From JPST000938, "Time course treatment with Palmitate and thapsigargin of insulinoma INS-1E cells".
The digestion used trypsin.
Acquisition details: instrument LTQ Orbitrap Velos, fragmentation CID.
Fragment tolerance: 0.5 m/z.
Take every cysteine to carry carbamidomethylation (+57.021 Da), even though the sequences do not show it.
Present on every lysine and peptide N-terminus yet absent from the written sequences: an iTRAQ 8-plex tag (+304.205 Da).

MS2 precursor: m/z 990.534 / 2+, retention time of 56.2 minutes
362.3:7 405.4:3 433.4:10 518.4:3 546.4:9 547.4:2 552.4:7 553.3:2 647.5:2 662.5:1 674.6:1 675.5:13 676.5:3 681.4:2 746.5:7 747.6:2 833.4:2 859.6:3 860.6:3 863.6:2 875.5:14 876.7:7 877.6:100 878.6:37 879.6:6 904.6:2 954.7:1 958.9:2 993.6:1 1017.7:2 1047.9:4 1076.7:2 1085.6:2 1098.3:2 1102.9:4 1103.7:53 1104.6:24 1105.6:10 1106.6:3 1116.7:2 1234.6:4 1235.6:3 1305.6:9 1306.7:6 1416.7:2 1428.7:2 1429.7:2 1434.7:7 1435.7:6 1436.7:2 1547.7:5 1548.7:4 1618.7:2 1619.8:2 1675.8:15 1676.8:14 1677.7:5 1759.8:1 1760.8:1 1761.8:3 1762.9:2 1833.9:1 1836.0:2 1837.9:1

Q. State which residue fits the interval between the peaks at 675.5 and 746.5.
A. The spacing comes out at 71.0. That corresponds to alanine (A), residue mass 71.0.

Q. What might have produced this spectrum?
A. GAIEAELDPVEYTLR
Conf.: 0.99

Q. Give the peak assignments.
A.
552.4 y4+
681.4 y5+
877.6 y7+
1105.6 y9+
1234.6 y10+
1305.6 y11+
1434.7 y12+
1547.7 y13+
1618.7 y14+
362.3 b1+
433.4 b2+
546.4 b3+
675.5 b4+
746.5 b5+
875.5 b6+
1103.7 b8+
1428.7 b11+
859.6 y7-H2O+
860.6 y7-NH3+
1416.7 y12-H2O+
1085.6 b8-H2O+
405.4 a2+
518.4 a3+
547.4 b3+ isotope
553.3 y4+ isotope
676.5 b4+ isotope
747.6 b5+ isotope
878.6 y7+ isotope
1104.6 b8+ isotope
1106.6 y9+ isotope
1235.6 y10+ isotope
1306.7 y11+ isotope
1429.7 b11+ isotope
1435.7 y12+ isotope
1548.7 y13+ isotope
1619.8 y14+ isotope

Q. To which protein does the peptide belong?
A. Ribonuclease P protein subunit p20 (Pop7, D3ZQJ2, Rattus norvegicus), residues 9 to 23.